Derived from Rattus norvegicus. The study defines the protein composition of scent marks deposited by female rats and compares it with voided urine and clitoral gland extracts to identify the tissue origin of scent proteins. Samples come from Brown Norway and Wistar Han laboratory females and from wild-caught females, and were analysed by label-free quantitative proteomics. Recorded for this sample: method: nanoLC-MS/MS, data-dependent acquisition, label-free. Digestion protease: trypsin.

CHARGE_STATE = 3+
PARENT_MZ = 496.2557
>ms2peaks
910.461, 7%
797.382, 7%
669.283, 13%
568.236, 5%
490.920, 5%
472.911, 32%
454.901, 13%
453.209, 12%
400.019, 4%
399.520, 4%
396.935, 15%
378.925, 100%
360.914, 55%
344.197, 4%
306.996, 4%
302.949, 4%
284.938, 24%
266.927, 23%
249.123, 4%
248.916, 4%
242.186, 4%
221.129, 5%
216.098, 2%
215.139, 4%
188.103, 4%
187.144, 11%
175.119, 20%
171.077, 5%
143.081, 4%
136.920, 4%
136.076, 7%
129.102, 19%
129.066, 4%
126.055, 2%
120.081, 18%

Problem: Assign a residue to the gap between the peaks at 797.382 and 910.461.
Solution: Spacing 113.079 -> leucine or isoleucine (L/I), residue mass 113.084.

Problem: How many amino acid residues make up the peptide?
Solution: A total of 12 residues.

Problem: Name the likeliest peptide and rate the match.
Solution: NTFTILKTDYDR (prob. 99%)

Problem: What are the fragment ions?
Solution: [(175.12, "y1"), (453.21, "y3"), (568.24, "y4"), (669.28, "y5"), (797.38, "y6"), (910.46, "y7"), (216.10, "b2"), (188.10, "a2"), (120.08, "immonium F"), (136.08, "immonium Y")]

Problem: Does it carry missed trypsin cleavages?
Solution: 1 found, after K7.

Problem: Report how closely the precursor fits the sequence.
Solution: Taking 496.2561 as the calculated m/z, the error equals -0.7 ppm.

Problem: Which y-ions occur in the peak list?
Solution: y1, y3, y4, y5, y6 and y7.

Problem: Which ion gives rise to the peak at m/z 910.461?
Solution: m/z 910.461 is labelled y7, which refers to the last 7 residues (LKTDYDR), charge 1+.